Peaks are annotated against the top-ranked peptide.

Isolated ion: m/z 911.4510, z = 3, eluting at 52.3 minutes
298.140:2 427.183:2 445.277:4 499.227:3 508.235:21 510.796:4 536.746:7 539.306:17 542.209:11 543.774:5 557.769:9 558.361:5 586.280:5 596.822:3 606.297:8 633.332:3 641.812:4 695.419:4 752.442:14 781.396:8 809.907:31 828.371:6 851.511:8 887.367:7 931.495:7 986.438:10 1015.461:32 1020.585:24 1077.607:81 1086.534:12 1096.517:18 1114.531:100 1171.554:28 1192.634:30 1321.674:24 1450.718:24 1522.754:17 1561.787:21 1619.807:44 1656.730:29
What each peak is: 298.140: int PAE; 427.183: int PAEE; 445.277: y4; 499.227: b8-H2O++; 508.235: b8++; 539.306: y9++; 542.209: int PAEED; 557.769: b9++; 558.361: y5; 596.822: y10++; 606.297: b5; 633.332: int PEVH[Carbamidomethyl]L; 641.812: b11++; 752.442: y6; 809.907: y14++; 828.371: b14++; 851.511: y7; 1015.461: b8; 1077.607: y9; 1086.534: a9; 1096.517: b9-H2O; 1114.531: b9; 1192.634: y10; 1321.674: y11; 1450.718: y12
ID: KPQDHFFDVPAEEDPEVH[Carbamidomethyl]LGQLK
Estimated probability: 70%
Neutral mass: 2731.331 Da

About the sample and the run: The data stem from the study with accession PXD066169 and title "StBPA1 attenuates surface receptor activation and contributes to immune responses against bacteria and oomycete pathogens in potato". Sample source (organism): Solanum tuberosum. The study examines how the potato immune regulator StBPA1 controls pattern-recognition receptor signalling and resistance to bacterial wilt and late blight. This run is an in vitro kinase assay in which recombinant GST-StBPA was incubated with the MBP-StBAK1 kinase domain, and phosphorylation sites on StBPA were mapped by LC-MS/MS. The sample: material: recombinant protein (GST-StBPA) in vitro kinase reaction; treatment: MBP-StBAK1 kinase domain. Protease for the digest: trypsin. Mass spectrometer: Q Exactive.